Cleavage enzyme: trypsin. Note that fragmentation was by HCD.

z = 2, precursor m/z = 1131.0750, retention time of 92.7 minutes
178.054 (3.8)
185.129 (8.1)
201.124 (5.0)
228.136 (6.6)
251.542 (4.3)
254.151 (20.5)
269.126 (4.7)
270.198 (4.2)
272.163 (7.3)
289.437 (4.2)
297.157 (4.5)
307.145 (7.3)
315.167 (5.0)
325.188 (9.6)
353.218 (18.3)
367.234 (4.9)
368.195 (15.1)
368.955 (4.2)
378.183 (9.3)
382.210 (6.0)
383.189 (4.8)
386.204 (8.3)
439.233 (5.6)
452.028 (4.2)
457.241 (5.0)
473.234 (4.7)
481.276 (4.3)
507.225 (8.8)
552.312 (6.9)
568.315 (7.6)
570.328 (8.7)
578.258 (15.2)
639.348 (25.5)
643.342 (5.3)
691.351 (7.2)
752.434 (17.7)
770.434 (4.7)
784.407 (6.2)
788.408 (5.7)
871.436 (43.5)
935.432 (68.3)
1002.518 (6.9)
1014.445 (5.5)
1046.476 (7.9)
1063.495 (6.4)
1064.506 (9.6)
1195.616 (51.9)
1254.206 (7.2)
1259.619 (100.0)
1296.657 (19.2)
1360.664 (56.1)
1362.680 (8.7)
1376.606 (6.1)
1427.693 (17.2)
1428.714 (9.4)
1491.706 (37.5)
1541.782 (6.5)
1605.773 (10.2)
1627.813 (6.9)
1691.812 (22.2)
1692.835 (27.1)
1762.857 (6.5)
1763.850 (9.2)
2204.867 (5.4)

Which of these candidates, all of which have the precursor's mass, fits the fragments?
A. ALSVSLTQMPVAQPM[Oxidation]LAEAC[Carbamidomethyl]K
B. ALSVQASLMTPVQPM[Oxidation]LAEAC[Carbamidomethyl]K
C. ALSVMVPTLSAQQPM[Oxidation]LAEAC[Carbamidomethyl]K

Which one? B, ALSVQASLMTPVQPM[Oxidation]LAEAC[Carbamidomethyl]K. b and y ions matched in the spectrum: 9 for A, 17 for B and 9 for C.

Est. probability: 99%
Marked peaks:
m/z 185.129: b2
m/z 201.124: int. LS
m/z 228.136: int. VQ
m/z 254.151: b3-H2O
m/z 272.163: b3
m/z 297.157: int. SVQ-H2O
m/z 307.145: y2
m/z 315.167: int. SVQ
m/z 325.188: int. PVQ
m/z 353.218: b4-H2O
m/z 378.183: y3
m/z 386.204: int. SVQA
m/z 481.276: b5-H2O
m/z 507.225: y4
m/z 552.312: b6-H2O
m/z 570.328: b6
m/z 578.258: y5
m/z 639.348: b7-H2O
m/z 691.351: y6
m/z 752.434: b8-H2O
m/z 770.434: b8
m/z 871.436: y8-CH4SO
m/z 935.432: y8
m/z 1002.518: b10
m/z 1046.476: y9-NH3
m/z 1063.495: y9
m/z 1195.616: y11-CH4SO
m/z 1259.619: y11
m/z 1360.664: y12
m/z 1491.706: y13
m/z 1627.813: y15-CH4SO
m/z 1691.812: y15
m/z 1762.857: y16
m/z 1763.850: y16 iso1